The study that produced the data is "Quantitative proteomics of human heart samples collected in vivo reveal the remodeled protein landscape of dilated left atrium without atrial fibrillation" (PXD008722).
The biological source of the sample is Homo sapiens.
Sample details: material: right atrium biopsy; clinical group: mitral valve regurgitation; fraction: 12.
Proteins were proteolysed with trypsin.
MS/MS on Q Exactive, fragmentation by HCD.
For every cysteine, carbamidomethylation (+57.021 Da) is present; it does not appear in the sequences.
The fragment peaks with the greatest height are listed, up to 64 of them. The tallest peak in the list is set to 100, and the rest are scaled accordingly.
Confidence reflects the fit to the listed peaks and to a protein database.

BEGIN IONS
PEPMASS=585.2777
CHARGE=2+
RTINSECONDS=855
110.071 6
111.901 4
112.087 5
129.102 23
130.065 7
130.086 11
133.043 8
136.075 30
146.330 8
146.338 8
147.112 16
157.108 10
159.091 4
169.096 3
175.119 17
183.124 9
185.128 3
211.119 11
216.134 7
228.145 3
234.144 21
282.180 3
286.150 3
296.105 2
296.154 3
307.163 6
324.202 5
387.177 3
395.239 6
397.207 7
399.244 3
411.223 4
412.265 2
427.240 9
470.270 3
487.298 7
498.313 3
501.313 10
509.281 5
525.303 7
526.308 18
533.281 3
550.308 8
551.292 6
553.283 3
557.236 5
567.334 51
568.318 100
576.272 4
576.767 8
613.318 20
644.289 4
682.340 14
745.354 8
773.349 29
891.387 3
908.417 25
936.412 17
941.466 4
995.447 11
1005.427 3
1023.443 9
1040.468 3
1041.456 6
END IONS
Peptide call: RAQAWCYSK, 99%
PTMs: only the fixed ones | Calculated mass: 1168.5448 Da | Intensity explained: 46% | Bond coverage: 6 of 8 | Precursor neutral mass: 1168.541 Da | Order taken from the database: R1-A2, Q3-A4
Annotated peaks:
  147.112 y1
  234.144 y2
  397.207 y3
  557.236 y4
  228.145 b2
  427.240 b4
  613.318 b5
  307.163 b5^2
  773.349 b6
  387.177 b6^2
  936.412 b7
  1023.443 b8
  129.102 y1-H2O
  130.086 y1-NH3
  216.134 y2-H2O
  211.119 b2-NH3
  1005.427 b8-H2O
  399.244 a4
  745.354 a6
  908.417 a7
  995.447 a8
  576.272 p-H2O^2
  576.767 p-NH3^2
  112.087 R-NH3 immonium
  133.043 C(cam) immonium
  136.075 Y immonium
  159.091 W immonium